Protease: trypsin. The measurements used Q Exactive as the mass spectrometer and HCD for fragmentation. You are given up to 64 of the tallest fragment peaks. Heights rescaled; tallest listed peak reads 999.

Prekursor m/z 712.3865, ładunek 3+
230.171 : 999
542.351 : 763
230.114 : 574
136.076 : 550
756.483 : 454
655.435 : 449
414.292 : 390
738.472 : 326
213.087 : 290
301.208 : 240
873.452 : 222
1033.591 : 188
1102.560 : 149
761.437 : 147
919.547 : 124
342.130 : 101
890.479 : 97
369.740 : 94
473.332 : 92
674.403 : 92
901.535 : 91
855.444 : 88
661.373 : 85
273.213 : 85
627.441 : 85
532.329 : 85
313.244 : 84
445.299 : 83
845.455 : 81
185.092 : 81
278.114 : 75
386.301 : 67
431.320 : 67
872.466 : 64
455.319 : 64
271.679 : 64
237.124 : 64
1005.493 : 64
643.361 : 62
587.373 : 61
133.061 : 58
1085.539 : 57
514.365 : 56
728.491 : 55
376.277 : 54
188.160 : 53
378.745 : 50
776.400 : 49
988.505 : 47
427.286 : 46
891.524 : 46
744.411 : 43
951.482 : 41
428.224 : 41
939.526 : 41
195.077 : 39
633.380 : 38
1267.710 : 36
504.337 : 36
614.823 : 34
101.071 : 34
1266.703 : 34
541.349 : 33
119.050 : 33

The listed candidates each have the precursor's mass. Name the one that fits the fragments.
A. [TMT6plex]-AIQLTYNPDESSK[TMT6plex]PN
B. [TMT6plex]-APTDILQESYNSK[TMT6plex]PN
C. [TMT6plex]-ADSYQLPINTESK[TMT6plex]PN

[TMT6plex]-AIQLTYNPDESSK[TMT6plex]PN, choice A. Tally of matched b and y ions: 14 for A, 5 for B and 5 for C.

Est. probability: 99%
Identified fragments: 230.171 intact tag, 542.351 b3, 230.114 y2, 136.076 imm. Y, 756.483 b5, 655.435 b4, 414.292 b2, 738.472 b5-H2O, 213.087 y2-NH3, 301.208 b1, 873.452 y6-NH3, 1033.591 b7, 1102.560 y8, 761.437 y5, 919.547 b6, 342.130 int PDE, 890.479 y6, 674.403 y4, 901.535 b6-H2O, 661.373 int ESSK[TMT6plex], 273.213 a1, 627.441 a4, 532.329 int SSK[TMT6plex], 445.299 int SK[TMT6plex], 278.114 int YN, 386.301 a2, 872.466 y6-H2O, 455.319 int K[TMT6plex]P, 587.373 y3, 133.061 y1, 1085.539 y8-NH3, 728.491 a5, 427.286 int SK[TMT6plex]-H2O, 744.411 y5-NH3, 101.071 imm. Q